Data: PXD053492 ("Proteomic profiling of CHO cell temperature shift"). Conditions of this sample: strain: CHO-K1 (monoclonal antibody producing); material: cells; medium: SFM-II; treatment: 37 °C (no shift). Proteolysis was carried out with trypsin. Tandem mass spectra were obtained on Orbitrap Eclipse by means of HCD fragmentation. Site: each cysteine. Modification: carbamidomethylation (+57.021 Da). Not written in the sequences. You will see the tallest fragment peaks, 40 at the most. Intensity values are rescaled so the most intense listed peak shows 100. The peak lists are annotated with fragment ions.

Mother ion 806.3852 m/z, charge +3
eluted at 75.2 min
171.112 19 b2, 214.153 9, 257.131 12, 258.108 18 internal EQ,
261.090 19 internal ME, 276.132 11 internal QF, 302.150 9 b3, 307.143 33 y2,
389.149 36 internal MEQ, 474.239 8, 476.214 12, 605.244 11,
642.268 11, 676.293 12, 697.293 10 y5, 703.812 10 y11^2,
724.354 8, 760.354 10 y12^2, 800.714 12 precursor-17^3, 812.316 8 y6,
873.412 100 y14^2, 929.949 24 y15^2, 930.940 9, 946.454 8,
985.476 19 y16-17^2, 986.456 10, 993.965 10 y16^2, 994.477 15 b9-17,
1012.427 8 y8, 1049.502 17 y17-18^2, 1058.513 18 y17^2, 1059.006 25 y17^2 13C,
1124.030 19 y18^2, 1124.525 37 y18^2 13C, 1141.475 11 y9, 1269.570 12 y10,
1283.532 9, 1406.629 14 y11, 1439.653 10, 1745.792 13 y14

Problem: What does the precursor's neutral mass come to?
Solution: 2416.134 Da, found by subtracting 1.00728 from the m/z and multiplying the difference by 3.

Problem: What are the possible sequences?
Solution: AVMEQIPEIHKESLDQFDCK - 99%

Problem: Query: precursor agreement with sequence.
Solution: A theoretical m/z of 806.3874 puts the error at -2.7 ppm.

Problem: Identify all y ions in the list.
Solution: y2, y5, y6, y8, y9, y10, y11, y12, y14, y15, y16, y17 and y18.

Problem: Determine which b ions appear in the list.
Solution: b2 and b3.